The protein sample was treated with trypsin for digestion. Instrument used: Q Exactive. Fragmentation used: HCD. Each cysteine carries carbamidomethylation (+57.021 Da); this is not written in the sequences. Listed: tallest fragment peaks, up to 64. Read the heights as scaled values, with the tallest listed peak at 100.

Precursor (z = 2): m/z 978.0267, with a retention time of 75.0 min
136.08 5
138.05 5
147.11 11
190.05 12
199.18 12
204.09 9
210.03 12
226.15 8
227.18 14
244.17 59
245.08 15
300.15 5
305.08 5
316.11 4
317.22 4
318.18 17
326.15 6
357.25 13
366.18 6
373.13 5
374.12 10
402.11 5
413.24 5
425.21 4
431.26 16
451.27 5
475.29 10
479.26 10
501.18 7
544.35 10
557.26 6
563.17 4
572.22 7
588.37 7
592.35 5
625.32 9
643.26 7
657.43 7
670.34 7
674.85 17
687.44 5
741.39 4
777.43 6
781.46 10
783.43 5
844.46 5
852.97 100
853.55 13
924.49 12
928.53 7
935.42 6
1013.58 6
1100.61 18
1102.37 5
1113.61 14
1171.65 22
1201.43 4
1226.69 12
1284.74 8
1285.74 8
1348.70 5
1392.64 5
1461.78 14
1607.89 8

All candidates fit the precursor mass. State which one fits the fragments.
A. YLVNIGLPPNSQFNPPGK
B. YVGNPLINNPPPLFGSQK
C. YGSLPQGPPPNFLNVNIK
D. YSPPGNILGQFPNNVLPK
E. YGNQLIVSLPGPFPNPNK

D = YSPPGNILGQFPNNVLPK. Tally of matched b and y ions: 1 for A, 1 for B, 1 for C, 9 for D and 1 for E.

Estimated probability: 0.99
Annotation: Imm-Y (136.08), y1 (147.11), y2-H2O (226.15), y2 (244.17), int(PNN) (326.15), y3 (357.25), int(PPGN) (366.18), int(PNNV) (425.21), int(PPGNI) (479.26), int(PPGNIL) (592.35), y7 (781.46), y16-NH3^2 (844.46), y16^2 (852.97), y8 (928.53), y10 (1113.61), y11 (1226.69), y15 (1607.89)